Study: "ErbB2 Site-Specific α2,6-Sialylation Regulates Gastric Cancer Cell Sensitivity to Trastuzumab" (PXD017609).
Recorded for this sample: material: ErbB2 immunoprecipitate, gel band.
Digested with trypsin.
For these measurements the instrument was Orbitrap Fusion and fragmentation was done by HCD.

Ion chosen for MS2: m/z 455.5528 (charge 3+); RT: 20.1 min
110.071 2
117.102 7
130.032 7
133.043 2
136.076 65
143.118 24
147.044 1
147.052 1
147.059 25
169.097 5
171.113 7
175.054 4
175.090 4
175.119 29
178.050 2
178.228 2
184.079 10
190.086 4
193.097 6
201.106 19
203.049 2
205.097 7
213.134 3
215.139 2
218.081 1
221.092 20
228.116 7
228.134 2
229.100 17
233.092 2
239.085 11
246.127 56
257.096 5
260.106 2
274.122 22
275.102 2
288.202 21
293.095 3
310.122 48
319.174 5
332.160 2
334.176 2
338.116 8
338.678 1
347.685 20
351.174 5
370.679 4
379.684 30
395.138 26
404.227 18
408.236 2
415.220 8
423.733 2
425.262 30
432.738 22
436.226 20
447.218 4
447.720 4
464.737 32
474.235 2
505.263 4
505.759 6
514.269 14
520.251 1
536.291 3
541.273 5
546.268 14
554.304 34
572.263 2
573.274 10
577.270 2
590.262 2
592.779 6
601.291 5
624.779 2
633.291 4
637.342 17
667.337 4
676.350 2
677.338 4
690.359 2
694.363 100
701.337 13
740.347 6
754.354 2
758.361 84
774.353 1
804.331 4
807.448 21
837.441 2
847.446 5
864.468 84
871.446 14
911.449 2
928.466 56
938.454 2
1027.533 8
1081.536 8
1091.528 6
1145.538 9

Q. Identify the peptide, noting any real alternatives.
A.
* VC(pam)YGLGM(ox)EHLR 90%

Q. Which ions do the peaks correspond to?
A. 110.071 [H immonium] | 136.076 [Y immonium] | 143.118 [internal GL-CO] | 171.113 [internal GL] | 175.119 [y1] | 193.097 [internal YG-CO] | 213.134 [y3²⁺] | 221.092 [internal YG] | 228.134 [internal GLG] | 246.127 [a2] | 274.122 [b2] | 288.202 [y2] | 310.122 [internal C(pam)Y-CO] | 319.174 [y5-CH4SO²⁺] | 334.176 [internal YGL] | 338.116 [internal C(pam)Y] | 347.685 [y6-CH4SO²⁺] | 351.174 [y5²⁺] | 370.679 [y6-H2O²⁺] | 379.684 [y6²⁺] | 395.138 [internal C(pam)YG] | 404.227 [y7-CH4SO²⁺] | 408.236 [y3-NH3] | 425.262 [y3] | 432.738 [y8-CH4SO²⁺] | 436.226 [y7²⁺] | 464.737 [y8²⁺] | 514.269 [y9-CH4SO²⁺] | 536.291 [y4-H2O] | 546.268 [y9²⁺] | 554.304 [y4] | 601.291 [y10-CH4SO²⁺] | 624.779 [y10-NH3²⁺] | 633.291 [y10²⁺] | 637.342 [y5-CH4SO] | 694.363 [y6-CH4SO] | 701.337 [y5] | 740.347 [y6-H2O] | 758.361 [y6] | 807.448 [y7-CH4SO] | 864.468 [y8-CH4SO] | 871.446 [y7] | 928.466 [y8] | 1027.533 [y9-CH4SO] | 1091.528 [y9]

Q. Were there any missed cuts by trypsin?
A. Missed cleavages: none.

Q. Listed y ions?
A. y1, y2, y3, y4, y5, y6, y7, y8, y9 and y10.

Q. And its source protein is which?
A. Receptor tyrosine-protein kinase erbB-2 (ERBB2, P04626), residues 341 to 351.

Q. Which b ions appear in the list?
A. b2.